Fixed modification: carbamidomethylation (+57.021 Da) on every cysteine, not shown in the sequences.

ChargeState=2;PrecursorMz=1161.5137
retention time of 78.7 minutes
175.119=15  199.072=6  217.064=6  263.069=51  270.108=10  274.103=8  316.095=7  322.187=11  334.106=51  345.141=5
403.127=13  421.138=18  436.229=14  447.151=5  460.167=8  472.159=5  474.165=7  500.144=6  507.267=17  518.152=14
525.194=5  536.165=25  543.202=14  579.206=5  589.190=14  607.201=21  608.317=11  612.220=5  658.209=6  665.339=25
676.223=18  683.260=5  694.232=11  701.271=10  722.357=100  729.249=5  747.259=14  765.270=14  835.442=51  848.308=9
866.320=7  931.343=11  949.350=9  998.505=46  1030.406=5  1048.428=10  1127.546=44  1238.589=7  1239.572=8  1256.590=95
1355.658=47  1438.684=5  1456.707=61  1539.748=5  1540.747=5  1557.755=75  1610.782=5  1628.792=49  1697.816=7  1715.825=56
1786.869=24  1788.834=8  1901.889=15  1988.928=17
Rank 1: M(ox)DASDASATTVEEYLGGTANFR (99%)
Elemental formula: C96H148N26O39S; Theoretical neutral mass: 2321.0118 Da; Precursor mass error: +0.5 ppm; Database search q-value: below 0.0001; Protein: glycerophosphodiester phosphodiesterase (Esi_0132_0008, D8LEK2); Measured neutral mass: 2321.013 Da
Ion assignments:
175.119  y1
322.187  y2
436.229  y3
507.267  y4
608.317  y5
665.339  y6
722.357  y7
835.442  y8
998.505  y9
1127.546  y10
1256.590  y11
1355.658  y12
1456.707  y13
1557.755  y14
1628.792  y15
1715.825  y16
1786.869  y17
1901.889  y18
1988.928  y19
263.069  b2
334.106  b3
421.138  b4
536.165  b5
607.201  b6
694.232  b7
765.270  b8
866.320  b9
1238.589  y11-H2O
1239.572  y11-NH3
1438.684  y13-H2O
1539.748  y14-H2O
1610.782  y15-H2O
1697.816  y16-H2O
199.072  b2-CH4SO
270.108  b3-CH4SO
316.095  b3-H2O
403.127  b4-H2O
518.152  b5-H2O
543.202  b6-CH4SO
589.190  b6-H2O
676.223  b7-H2O
701.271  b8-CH4SO
747.259  b8-H2O
848.308  b9-H2O
949.350  b10-H2O
1048.428  b11-H2O
579.206  a6
274.103  int DAS
345.141  int ASDA
1540.747  y14-H2O isotope

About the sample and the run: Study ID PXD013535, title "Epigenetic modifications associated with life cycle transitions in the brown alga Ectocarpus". Species of origin: Ectocarpus siliculosus. Sample details: strain: Ec32; material: histones from isolated nuclei; extract: acid-extracted histones, SDS-PAGE gel band, protease digest. The protease used was trypsin. MS instrument: Q Exactive HF-X | fragmentation: HCD.